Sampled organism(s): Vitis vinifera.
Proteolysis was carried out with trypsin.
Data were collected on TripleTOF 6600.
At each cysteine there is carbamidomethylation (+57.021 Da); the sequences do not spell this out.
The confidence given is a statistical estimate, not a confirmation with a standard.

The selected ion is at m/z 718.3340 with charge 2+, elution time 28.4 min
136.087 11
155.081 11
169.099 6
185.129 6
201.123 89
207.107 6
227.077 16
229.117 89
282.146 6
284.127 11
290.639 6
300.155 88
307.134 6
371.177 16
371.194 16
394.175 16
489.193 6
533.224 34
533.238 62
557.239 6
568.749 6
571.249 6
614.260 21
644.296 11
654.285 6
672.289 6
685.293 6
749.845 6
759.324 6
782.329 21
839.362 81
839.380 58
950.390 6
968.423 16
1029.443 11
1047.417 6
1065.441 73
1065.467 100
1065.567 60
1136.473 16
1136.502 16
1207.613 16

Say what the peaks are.
307.134 y2
394.175 y3
557.239 y4
614.260 y5
685.293 y6
782.329 y7
839.380 y8
968.423 y9
1065.467 y10
533.238 y10^2
1136.502 y11
568.749 y11^2
229.117 b2
300.155 b3
371.194 b4
950.390 y9-H2O
282.146 b3-H2O
201.123 a2
155.081 internal-GP
169.099 internal-AP
185.129 internal-LA
284.127 internal-PEG

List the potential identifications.
DLAAPEGPAGYSCK
P(correct): 0.99

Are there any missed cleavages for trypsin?
Zero.

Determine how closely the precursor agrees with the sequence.
Using the theoretical m/z of 718.3297, one obtains an error of +5.9 ppm.

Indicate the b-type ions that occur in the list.
b2, b3 and b4.